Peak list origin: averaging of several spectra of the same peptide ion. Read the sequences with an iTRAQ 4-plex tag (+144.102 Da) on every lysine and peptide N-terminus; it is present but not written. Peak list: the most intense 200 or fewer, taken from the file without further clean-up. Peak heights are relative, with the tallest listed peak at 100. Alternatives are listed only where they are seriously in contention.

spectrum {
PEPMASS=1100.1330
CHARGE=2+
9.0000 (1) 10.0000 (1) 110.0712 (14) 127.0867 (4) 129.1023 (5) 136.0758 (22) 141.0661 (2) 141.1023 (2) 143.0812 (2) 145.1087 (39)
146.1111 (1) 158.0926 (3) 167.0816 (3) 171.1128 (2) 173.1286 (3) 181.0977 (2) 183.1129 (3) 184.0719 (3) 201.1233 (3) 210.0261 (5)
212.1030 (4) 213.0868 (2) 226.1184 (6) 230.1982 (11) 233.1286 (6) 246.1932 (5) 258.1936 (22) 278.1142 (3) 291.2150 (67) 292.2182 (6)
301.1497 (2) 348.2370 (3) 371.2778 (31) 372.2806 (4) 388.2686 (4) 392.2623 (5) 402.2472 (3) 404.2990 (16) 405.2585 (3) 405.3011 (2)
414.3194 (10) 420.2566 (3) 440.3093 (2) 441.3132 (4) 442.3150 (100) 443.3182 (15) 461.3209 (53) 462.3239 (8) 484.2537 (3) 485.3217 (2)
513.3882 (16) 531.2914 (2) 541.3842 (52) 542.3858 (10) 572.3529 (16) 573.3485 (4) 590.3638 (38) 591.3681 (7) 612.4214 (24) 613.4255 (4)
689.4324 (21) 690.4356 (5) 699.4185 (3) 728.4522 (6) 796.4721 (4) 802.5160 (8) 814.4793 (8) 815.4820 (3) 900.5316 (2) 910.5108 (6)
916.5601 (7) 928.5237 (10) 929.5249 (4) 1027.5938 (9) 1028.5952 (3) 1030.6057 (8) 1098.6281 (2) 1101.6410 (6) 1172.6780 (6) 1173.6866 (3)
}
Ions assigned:
143.08: internal AA
145.11: cleaved tag
146.11: cleaved tag isotope
171.11: internal AV
230.20: a1
258.19: b1
291.22: y1
292.22: y1 isotope
301.15: internal SNV
371.28: b2
372.28: b2 isotope
404.30: y2
405.30: y2 isotope
414.32: a3
442.32: b3
443.32: b3 isotope
461.32: y3
462.32: y3 isotope
513.39: a4
541.38: b4
542.39: b4 isotope
572.35: y4-H2O
573.35: y4-H2O isotope
590.36: y4
591.37: y4 isotope
612.42: b5
613.43: b5 isotope
689.43: y5
690.44: y5 isotope
796.47: b7-H2O
802.52: y6
814.48: b7
815.48: b7 isotope
900.53: a8
910.51: b8-H2O
916.56: y7
928.52: b8
929.52: b8 isotope
1027.59: b9
1028.60: b9 isotope
1030.61: y8
1172.68: y10
1173.69: y10 isotope
Likeliest peptide: ILAVADSNVAANNLVEGLK - very strong
Share of listed intensity explained: 82% | Bonds covered: 16 of 18 | Residues whose order the peaks leave open: D6-S7

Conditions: The biological source of the sample is Plasmodium falciparum. The method of fragmentation was HCD.